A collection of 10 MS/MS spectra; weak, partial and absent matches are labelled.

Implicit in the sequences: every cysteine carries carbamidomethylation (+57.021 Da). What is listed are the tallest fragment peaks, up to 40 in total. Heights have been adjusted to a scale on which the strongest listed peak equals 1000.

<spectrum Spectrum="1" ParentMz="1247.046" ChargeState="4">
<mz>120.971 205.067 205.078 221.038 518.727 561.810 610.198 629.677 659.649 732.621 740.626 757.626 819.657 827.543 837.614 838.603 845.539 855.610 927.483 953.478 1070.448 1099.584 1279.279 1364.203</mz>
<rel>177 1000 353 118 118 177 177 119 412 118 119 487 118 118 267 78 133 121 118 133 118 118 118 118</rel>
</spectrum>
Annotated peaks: none made
Ranked matches: no peptide assigned

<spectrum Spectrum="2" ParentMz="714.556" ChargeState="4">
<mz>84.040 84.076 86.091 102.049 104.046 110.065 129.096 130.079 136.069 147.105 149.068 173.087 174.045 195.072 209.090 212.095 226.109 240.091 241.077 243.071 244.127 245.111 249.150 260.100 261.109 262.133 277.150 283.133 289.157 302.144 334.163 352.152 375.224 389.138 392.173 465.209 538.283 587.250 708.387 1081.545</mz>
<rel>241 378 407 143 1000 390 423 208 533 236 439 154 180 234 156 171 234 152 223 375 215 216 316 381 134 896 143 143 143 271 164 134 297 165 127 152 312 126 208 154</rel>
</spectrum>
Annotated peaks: none made
Ranked matches: unknown

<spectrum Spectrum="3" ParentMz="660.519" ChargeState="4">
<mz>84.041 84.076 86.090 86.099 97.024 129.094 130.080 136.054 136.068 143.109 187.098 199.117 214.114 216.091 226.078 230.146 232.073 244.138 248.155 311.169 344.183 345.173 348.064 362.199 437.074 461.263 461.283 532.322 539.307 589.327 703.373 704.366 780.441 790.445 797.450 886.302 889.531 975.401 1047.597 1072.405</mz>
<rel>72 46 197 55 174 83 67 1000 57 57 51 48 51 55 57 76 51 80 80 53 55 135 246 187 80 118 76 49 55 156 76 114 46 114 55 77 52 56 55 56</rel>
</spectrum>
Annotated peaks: none made
Ranked matches: none found

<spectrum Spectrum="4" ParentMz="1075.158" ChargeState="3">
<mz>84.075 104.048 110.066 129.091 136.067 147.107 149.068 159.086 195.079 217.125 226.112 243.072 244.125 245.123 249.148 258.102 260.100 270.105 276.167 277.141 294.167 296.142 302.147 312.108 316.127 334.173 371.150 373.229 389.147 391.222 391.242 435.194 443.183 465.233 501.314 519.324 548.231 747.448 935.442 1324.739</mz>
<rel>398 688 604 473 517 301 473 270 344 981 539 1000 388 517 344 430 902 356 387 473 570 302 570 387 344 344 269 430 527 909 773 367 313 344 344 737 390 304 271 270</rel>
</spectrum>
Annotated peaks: [(391.242, "y3"), (519.324, "y4"), (747.448, "y6"), (1324.739, "y11"), (389.147, "b3")]
Ranked matches: {"MQEAS(+79.97)NGKDTM(+15.99)TGHWEIMGLYIDKPFK": "25%", "MQEASNGKDTM(+15.99)T(+79.97)GHWEIMGLYIDKPFK": "10%", "MQEASNGKDT(+79.97)M(+15.99)TGHWEIMGLYIDKPFK": "10%", "M(+15.99)QEAS(+79.97)NGKDTMTGHWEIMGLYIDKPFK": "5%", "anything else": "50%"}

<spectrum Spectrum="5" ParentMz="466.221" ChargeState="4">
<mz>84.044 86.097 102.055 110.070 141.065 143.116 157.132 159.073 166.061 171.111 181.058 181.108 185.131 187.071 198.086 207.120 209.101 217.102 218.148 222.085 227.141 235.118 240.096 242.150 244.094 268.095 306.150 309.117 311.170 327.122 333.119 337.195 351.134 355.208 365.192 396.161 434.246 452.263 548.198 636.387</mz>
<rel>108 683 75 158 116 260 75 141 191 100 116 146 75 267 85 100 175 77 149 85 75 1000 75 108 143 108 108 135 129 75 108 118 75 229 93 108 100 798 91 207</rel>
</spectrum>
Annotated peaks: [(218.148, "y2"), (355.208, "y3"), (452.263, "y4"), (636.387, "y6"), (102.055, "a1"), (242.150, "int. GIA"), (244.094, "int. GEG"), (84.044, "immonium E-H2O"), (86.097, "immonium L/I"), (110.070, "immonium H")]
Ranked matches: {"ESQS(+79.97)STGIGEGIAIPHAK": "20%", "ESQSS(+79.97)TGIGEGIAIPHAK": "15%", "ES(+79.97)QSSTGIGEGIAIPHAK": "15%", "ESQSST(+79.97)GIGEGIAIPHAK": "10%", "anything else": "40%"}

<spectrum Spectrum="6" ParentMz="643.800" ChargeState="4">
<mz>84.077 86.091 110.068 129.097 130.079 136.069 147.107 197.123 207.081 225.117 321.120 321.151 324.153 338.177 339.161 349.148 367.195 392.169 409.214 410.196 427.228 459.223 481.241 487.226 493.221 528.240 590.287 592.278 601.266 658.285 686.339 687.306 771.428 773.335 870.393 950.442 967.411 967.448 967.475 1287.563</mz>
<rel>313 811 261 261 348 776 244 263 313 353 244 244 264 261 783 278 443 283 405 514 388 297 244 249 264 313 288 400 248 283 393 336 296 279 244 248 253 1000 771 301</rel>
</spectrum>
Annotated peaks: [(367.195, "y3"), (481.241, "y4"), (773.335, "y6"), (870.393, "y7"), (967.448, "y8"), (427.228, "b4"), (590.287, "b5"), (601.266, "y10-NH3^2"), (1287.563, "y11-H3PO4"), (338.177, "b3-H2O"), (339.161, "b3-NH3"), (409.214, "b4-H2O"), (410.196, "b4-NH3"), (687.306, "b7-NH3"), (324.153, "int. PPE"), (349.148, "int. NAY")]
Ranked matches: {"QLNAYGGIVVTAS(+79.97)HNPPEYNGYK": "45%", "QLNAYGGIVVT(+79.97)ASHNPPEYNGYK": "40%"}
From protein: Phosphoglucomutase (pgcA, P18159)

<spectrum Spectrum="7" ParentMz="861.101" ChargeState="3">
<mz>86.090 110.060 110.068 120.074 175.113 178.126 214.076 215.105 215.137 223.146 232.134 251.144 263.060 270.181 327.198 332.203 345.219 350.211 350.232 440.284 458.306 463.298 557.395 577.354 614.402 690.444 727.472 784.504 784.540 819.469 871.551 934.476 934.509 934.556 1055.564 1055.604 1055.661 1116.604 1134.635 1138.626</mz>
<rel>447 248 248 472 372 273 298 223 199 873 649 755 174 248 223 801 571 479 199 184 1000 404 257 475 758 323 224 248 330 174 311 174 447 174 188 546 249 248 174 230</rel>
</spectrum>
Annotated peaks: [(345.219, "y3"), (458.306, "y4"), (614.402, "y6"), (727.472, "y7"), (784.504, "y8"), (871.551, "y9"), (463.298, "b4"), (577.354, "b5"), (819.469, "b7"), (934.509, "b8"), (1134.635, "b10"), (1055.604, "y11-H3PO4"), (332.203, "b3-H2O"), (223.146, "b4-H2O^2"), (1116.604, "b10-H2O"), (270.181, "int. LGV"), (440.284, "int. IVLN")]
Ranked matches: {"HIVLNLEDLSFM(+15.99)DS(+79.97)SGLGVILGR": "75%", "HIVLNLEDLS(+79.97)FM(+15.99)DSSGLGVILGR": "10%", "HIVLNLEDLSFM(+15.99)DSS(+79.97)GLGVILGR": "10%"}
From protein: Anti-sigma F factor antagonist (spoIIAA, P10727)

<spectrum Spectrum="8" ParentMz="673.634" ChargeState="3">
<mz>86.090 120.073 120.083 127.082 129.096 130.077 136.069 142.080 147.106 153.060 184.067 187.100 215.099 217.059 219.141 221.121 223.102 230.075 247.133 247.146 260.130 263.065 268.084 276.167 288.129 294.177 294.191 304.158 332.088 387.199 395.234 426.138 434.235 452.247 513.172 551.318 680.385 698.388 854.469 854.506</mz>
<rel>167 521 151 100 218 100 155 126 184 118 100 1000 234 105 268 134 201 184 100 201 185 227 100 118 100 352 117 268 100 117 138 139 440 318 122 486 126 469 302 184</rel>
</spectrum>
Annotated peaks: [(294.177, "y2"), (395.234, "y3"), (452.247, "y4"), (551.318, "y5"), (276.167, "y5^2"), (698.388, "y6"), (854.469, "y8"), (215.099, "b2"), (434.235, "y4-H2O"), (680.385, "y6-H2O"), (120.083, "immonium F")]
Ranked matches: {"DVSYM(+15.99)DS(+79.97)TGLGVFVGTFK": "30%", "DVS(+79.97)YM(+15.99)DSTGLGVFVGTFK": "25%", "DVSYM(+15.99)DST(+79.97)GLGVFVGTFK": "20%", "DVSY(+79.97)M(+15.99)DSTGLGVFVGTFK": "10%"}
From protein: Anti-sigma-B factor antagonist (rsbV, P17903)

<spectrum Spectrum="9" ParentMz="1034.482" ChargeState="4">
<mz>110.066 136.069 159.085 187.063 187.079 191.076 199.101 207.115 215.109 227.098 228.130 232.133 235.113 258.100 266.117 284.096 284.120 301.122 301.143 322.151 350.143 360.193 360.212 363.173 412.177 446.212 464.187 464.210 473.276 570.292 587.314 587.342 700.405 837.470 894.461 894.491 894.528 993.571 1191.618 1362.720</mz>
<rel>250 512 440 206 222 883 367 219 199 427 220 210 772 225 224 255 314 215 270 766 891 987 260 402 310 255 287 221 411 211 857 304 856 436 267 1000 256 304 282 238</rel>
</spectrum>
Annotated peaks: [(360.193, "y4"), (473.276, "y5"), (587.314, "y6"), (700.405, "y7"), (837.470, "y8"), (894.491, "y9"), (993.571, "y10"), (350.143, "b2"), (464.187, "b3"), (215.109, "y2-NH3"), (570.292, "y6-NH3"), (1191.618, "y12-H2O"), (322.151, "a2"), (228.130, "int. AVG"), (284.120, "int. PEG"), (363.173, "int. PHQ"), (412.177, "int. PEGQ")]
Ranked matches: {"YWNQYPHQT(+79.97)LTASGEAVGLPEGQM(+15.99)GNSEVGHLNIGAGR": "20%", "YWNQYPHQTLTASGEAVGLPEGQM(+15.99)GNS(+79.97)EVGHLNIGAGR": "10%", "YWNQYPHQTLT(+79.97)ASGEAVGLPEGQM(+15.99)GNSEVGHLNIGAGR": "10%", "YWNQYPHQTLTAS(+79.97)GEAVGLPEGQM(+15.99)GNSEVGHLNIGAGR": "10%", "anything else": "50%"}

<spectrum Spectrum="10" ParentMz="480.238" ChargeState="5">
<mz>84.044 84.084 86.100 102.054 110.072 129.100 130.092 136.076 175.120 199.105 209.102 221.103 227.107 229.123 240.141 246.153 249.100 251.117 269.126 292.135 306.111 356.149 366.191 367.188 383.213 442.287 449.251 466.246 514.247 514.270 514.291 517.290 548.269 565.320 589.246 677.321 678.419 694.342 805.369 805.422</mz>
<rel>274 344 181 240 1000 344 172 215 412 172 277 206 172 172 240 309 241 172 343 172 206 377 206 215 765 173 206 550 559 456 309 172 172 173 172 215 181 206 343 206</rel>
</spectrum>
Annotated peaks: [(175.120, "y1"), (246.153, "y2"), (383.213, "y3"), (514.270, "b4"), (677.321, "b5"), (805.369, "b6"), (366.191, "y3-NH3"), (466.246, "y4-CH4SO"), (565.320, "y5-CH4SO"), (269.126, "b2-NH3"), (102.054, "a1"), (84.044, "immonium E-H2O"), (110.072, "immonium H"), (136.076, "immonium Y")]
Ranked matches: {"ERLDYQHTEKPEELVM(+15.99)HAR": "85%", "anything else": "15%"}
Explained intensity: 48%
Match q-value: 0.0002
From protein: Lactate utilization protein B (lutB, O07021)
Order not fixed by the main ion series: E1-D4, H7-M16

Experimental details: The material is from Bacillus subtilis. Experimental condition: extract: phosphopeptide enrichment. Proteins were subjected to digestion with trypsin. Instrument | TripleTOF 5600.